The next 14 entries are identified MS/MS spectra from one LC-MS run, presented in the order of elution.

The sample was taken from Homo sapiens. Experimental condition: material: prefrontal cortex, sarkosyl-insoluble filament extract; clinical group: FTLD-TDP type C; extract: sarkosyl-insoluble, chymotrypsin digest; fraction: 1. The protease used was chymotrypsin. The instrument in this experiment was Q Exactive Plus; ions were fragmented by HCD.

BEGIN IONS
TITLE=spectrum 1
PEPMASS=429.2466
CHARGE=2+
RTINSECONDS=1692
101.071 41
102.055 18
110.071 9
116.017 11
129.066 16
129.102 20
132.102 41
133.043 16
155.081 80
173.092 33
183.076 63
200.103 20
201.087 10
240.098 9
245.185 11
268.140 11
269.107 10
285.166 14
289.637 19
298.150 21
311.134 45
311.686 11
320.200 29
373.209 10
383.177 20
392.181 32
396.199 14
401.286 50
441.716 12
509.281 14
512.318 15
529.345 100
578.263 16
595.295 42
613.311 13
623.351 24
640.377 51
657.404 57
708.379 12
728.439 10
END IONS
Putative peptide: EAQQRIL
Confidence: very strong
Explained intensity: 62%
Ions assigned: 132.102 y1, 245.185 y2, 401.286 y3, 529.345 y4, 657.404 y5, 728.439 y6, 201.087 b2, 512.318 y4-17, 640.377 y5-17, 183.076 b2-18, 311.134 b3-18, 595.295 b5-18, 298.150 b5-18^2, 708.379 b6-18, 102.055 a1, 173.092 a2, 200.103 AQ internal, 285.166 QR internal, 101.071 Imm-Q

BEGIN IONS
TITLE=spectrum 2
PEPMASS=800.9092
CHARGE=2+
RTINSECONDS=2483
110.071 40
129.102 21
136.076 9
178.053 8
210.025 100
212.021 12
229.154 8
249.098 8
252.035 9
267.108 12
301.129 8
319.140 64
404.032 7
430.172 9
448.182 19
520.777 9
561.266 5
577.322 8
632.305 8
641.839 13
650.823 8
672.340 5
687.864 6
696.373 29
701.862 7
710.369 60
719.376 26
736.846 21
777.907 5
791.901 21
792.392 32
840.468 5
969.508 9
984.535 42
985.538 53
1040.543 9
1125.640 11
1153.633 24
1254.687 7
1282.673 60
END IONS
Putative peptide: KERGQLQEAIEHY
Confidence: very strong
Explained intensity: 57%; Source protein: UDP-N-acetylglucosamine--peptide N-acetylglucosaminyltransferase 110 kDa subunit (OGT, O15294)
Ions assigned: 319.140 y2, 448.182 y3, 561.266 y4, 632.305 y5, 672.340 y11^2, 840.468 b7, 969.508 b8, 1040.543 b9, 520.777 b9^2, 1153.633 b10, 577.322 b10^2, 1282.673 b11, 641.839 b11^2, 710.369 b12^2, 301.129 y2-18, 430.172 y3-18, 701.862 b12-17^2, 1125.640 a10, 1254.687 a11, 791.901 precursor-18^2, 792.392 precursor-17^2, 249.098 EH-18 internal, 267.108 EH internal, 110.071 Imm-H, 136.076 Imm-Y

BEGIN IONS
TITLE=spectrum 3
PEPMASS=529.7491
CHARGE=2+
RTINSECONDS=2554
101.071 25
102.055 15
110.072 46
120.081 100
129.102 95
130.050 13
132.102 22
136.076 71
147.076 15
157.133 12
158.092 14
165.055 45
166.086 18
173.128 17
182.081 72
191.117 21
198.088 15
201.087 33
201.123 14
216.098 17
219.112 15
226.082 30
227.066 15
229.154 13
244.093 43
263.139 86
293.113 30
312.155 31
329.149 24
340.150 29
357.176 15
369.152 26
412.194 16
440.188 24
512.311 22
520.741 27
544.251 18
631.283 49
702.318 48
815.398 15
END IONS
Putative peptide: QDIASGSHPF
Confidence: very strong
Explained intensity: 48%; Source protein: NADH-ubiquinone oxidoreductase 75 kDa subunit, mitochondrial (NDUFS1, P28331)
Ions assigned: 166.086 y1, 263.139 y2, 544.251 y5, 631.283 y6, 702.318 y7, 815.398 y8, 244.093 b2, 357.176 b3, 226.082 b2-18, 227.066 b2-17, 340.150 b3-17, 101.071 a1, 216.098 a2, 520.741 precursor-18^2, 369.152 SGSH internal, 110.072 Imm-H, 120.081 Imm-F

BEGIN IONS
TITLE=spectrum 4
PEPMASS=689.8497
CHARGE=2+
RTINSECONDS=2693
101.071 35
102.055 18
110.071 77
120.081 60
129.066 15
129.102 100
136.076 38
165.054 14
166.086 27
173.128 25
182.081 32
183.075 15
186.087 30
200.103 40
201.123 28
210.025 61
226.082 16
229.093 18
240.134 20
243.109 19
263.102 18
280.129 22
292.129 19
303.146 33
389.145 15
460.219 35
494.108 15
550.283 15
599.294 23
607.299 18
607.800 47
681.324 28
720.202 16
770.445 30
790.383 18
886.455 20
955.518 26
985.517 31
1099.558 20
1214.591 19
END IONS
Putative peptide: KGTIQELGQNQY
Confidence: strong
Runners-up: KKELEEEVNNF [very weak]
Different peptides fit this precursor.
Explained intensity: 17%; Source protein: DNA topoisomerase 2-beta (TOP2B, Q02880)
Ions assigned (top candidate): 182.081 y1, 770.445 b7, 955.518 b9, 292.129 y2-18, 101.071 Imm-Q, 102.055 Imm-E, 136.076 Imm-Y

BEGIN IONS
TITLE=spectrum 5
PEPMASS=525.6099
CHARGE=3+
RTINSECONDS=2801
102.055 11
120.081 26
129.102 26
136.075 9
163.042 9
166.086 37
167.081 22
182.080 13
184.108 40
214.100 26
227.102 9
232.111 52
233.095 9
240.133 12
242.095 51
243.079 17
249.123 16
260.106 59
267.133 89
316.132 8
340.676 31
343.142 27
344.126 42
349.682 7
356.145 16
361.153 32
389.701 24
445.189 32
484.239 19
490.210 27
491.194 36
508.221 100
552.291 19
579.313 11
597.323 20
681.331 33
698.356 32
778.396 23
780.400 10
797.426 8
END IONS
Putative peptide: QAVRNEVPEEKLY
Confidence: strong
Explained intensity: 20%; Source protein: Plasma membrane calcium-transporting ATPase 4 (ATP2B4, P23634)
Ions assigned: 182.080 y1, 778.396 y6, 389.701 y6^2, 698.356 b6, 349.682 b6^2, 797.426 b7, 552.291 b5-17, 681.331 b6-17, 340.676 b6-18^2, 780.400 b7-17, 102.055 Imm-E, 136.075 Imm-Y

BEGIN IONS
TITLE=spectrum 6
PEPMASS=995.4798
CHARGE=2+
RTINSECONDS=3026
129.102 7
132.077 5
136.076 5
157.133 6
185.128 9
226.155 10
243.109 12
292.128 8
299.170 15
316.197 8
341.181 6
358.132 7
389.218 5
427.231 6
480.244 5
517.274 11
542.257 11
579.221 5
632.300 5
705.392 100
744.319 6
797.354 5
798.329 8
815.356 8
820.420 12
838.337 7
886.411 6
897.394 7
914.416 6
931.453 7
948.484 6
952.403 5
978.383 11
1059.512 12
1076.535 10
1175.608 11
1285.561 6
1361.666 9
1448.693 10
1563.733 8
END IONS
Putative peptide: LANQDSGEVQQDPKYQGL
Confidence: very strong
Explained intensity: 81%; Source protein: Serine--tRNA ligase, mitochondrial (SARS2, Q9NP81)
Ions assigned: 480.244 y4, 705.392 y6, 820.420 y7, 948.484 y8, 1076.535 y9, 1175.608 y10, 1361.666 y12, 1448.693 y13, 1563.733 y14, 185.128 b2, 299.170 b3, 427.231 b4, 542.257 b5, 815.356 b8, 914.416 b9, 1285.561 b12, 931.453 y8-17, 1059.512 y9-17, 798.329 b8-17, 897.394 b9-17, 157.133 a2, 226.155 PK internal, 243.109 NQ internal, 292.128 YQ internal, 341.181 DPK internal, 389.218 PKY internal, 517.274 PKYQ internal, 136.076 Imm-Y

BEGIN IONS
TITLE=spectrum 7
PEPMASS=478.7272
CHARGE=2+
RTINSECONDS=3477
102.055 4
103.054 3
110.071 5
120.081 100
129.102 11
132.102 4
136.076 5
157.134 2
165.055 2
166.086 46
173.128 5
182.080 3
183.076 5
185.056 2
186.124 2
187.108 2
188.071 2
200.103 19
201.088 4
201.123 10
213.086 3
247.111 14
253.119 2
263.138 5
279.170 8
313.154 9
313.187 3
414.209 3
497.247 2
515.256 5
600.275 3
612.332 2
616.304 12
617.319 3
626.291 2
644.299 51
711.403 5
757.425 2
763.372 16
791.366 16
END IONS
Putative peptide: RQETEFF
Confidence: very strong
Explained intensity: 66%; Source protein: Antigen peptide transporter 1 (TAP1, Q03518)
Ions assigned: 166.086 y1, 313.154 y2, 414.209 b3, 515.256 b4, 644.299 b5, 791.366 b6, 497.247 b4-18, 626.291 b5-18, 616.304 a5, 763.372 a6, 102.055 Imm-E, 120.081 Imm-F

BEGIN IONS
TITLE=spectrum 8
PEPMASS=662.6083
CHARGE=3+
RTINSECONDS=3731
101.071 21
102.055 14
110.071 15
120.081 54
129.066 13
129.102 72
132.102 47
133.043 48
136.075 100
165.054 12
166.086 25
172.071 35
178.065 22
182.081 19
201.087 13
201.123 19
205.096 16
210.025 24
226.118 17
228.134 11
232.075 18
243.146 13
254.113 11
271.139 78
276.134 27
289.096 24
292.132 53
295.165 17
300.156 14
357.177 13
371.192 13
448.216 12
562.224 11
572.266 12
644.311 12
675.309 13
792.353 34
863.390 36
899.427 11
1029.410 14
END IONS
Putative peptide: NGVFQEC(cam)C(cam)QAEDKGAC(cam)L
Confidence: strong
Explained intensity: 47%; Source protein: Albumin (ALB, P02769)
Ions assigned: 132.102 y1, 292.132 y2, 792.353 y7, 863.390 y8, 172.071 b2, 271.139 b3, 675.309 b6, 254.113 b3-17, 243.146 a3, 289.096 GAC(cam) internal, 101.071 Imm-Q, 102.055 Imm-E, 120.081 Imm-F, 133.043 Imm-C(cam)

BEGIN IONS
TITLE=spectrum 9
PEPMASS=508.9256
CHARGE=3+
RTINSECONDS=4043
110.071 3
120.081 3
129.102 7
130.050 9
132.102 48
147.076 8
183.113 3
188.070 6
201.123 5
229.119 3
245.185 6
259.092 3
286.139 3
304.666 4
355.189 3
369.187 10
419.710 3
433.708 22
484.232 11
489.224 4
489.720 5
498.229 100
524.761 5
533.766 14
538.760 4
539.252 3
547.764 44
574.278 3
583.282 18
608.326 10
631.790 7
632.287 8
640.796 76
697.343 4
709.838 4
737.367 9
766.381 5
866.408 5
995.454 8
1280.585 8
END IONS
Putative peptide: LRSNHEEEVADLL
Confidence: very strong
Explained intensity: 84%; Source protein: Neurofilament medium polypeptide (NEFM, P07197)
Ions assigned: 132.102 y1, 245.185 y2, 608.326 b5, 304.666 b5^2, 737.367 b6, 369.187 b6^2, 866.408 b7, 433.708 b7^2, 995.454 b8, 498.229 b8^2, 547.764 b9^2, 583.282 b10^2, 1280.585 b11, 640.796 b11^2, 697.343 b12^2, 489.224 b8-18^2, 489.720 b8-17^2, 538.760 b9-18^2, 539.252 b9-17^2, 574.278 b10-18^2, 631.790 b11-18^2, 632.287 b11-17^2, 201.123 EV-28 internal, 229.119 EV internal, 259.092 EE internal, 286.139 VAD internal, 110.071 Imm-H

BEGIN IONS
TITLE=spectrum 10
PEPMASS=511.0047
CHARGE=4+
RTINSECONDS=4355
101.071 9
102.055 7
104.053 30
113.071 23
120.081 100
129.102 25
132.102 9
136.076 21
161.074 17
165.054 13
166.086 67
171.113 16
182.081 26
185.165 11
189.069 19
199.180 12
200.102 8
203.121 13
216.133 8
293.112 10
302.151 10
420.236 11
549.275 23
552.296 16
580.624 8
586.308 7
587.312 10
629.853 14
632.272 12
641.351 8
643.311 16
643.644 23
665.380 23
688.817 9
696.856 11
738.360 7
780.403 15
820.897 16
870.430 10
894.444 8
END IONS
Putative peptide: IGMVSKKC(cam)NENDIRVMF
Confidence: very strong
Explained intensity: 63%; Source protein: CUGBP Elav-like family member 2 (CELF2, O95319)
Ions assigned: 166.086 y1, 552.296 y4, 665.380 y5, 780.403 y6, 894.444 y7, 820.897 y13^2, 870.430 y14^2, 580.624 y14^3, 643.311 y16^3, 171.113 b2, 302.151 b3, 688.817 b12^2, 549.275 b14^3, 161.074 GM-28 internal, 189.069 GM internal, 216.133 SK internal, 102.055 Imm-E, 104.053 Imm-M, 120.081 Imm-F, 643.644 y16^3 isotope

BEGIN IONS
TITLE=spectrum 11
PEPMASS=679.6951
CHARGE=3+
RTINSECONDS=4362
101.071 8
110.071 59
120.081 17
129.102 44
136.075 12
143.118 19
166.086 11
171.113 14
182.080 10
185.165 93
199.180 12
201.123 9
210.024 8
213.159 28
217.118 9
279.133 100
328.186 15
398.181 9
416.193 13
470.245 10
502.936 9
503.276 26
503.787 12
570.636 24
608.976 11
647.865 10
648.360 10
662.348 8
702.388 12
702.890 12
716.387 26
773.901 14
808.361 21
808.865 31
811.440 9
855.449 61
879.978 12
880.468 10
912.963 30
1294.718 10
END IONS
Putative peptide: VIDPAKRISVDDALQHPY
Confidence: strong
Explained intensity: 59%; Source protein: Mitogen-activated protein kinase 10 (MAPK10, P53779)
Ions assigned: 182.080 y1, 279.133 y2, 416.193 y3, 855.449 y15^2, 570.636 y15^3, 912.963 y16^2, 608.976 y16^3, 213.159 b2, 328.186 b3, 811.440 b15^2, 879.978 b16^2, 398.181 y3-18, 185.165 a2, 201.123 IS internal, 101.071 Imm-Q, 110.071 Imm-H, 136.075 Imm-Y

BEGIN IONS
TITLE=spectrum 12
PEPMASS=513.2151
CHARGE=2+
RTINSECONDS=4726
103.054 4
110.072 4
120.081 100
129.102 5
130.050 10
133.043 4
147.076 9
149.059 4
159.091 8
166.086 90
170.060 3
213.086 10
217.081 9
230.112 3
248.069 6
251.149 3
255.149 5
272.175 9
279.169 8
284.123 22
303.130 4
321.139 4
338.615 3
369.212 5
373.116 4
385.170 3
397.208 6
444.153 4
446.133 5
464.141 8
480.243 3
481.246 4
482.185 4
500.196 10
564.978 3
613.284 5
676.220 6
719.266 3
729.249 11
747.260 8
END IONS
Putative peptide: TDSC(cam)PDALF
Confidence: very strong
Explained intensity: 73%; Source protein: Syntaxin-binding protein 1 (STXBP1, P61764)
Ions assigned: 166.086 y1, 279.169 y2, 217.081 b2, 464.141 b4, 676.220 b6, 747.260 b7, 446.133 b4-18, 729.249 b7-18, 719.266 a7, 213.086 PD internal, 248.069 SC(cam) internal, 284.123 PDA internal, 373.116 C(cam)PD internal, 397.208 PDAL internal, 444.153 C(cam)PDA internal, 120.081 Imm-F, 133.043 Imm-C(cam)

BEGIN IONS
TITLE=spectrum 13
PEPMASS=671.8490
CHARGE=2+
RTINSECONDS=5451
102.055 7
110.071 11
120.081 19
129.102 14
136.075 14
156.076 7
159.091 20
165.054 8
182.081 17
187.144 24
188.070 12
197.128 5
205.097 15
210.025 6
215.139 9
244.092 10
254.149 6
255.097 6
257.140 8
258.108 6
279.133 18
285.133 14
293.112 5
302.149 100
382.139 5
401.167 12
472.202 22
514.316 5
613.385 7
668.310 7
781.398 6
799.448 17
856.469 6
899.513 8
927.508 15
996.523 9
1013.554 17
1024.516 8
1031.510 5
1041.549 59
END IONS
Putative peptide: RMLIVADGANPW
Confidence: very strong
Explained intensity: 50%
Ions assigned: 205.097 y1, 302.149 y2, 514.316 b4, 613.385 b5, 799.448 b7, 856.469 b8, 927.508 b9, 1041.549 b10, 1024.516 b10-17, 899.513 a9, 1013.554 a10, 244.092 ADG internal, 159.091 Imm-W

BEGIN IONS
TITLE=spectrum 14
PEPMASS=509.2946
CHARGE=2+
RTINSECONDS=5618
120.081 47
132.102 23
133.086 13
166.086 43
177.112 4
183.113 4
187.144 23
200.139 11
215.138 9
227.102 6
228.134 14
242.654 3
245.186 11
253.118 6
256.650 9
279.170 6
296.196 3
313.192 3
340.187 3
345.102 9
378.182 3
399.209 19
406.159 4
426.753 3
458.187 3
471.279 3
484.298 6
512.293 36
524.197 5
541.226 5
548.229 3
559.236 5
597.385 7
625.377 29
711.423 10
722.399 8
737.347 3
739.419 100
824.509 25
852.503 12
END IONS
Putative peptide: RNQLLNIF
Confidence: very strong
Explained intensity: 72%; Source protein: Dihydroxyacetone phosphate acyltransferase (GNPAT, O15228)
Ions assigned: 166.086 y1, 279.170 y2, 399.209 b3, 512.293 b4, 256.650 b4^2, 625.377 b5, 313.192 b5^2, 739.419 b6, 852.503 b7, 426.753 b7^2, 722.399 b6-17, 484.298 a4, 597.385 a5, 711.423 a6, 824.509 a7, 200.139 LN-28 internal, 228.134 LN internal, 120.081 Imm-F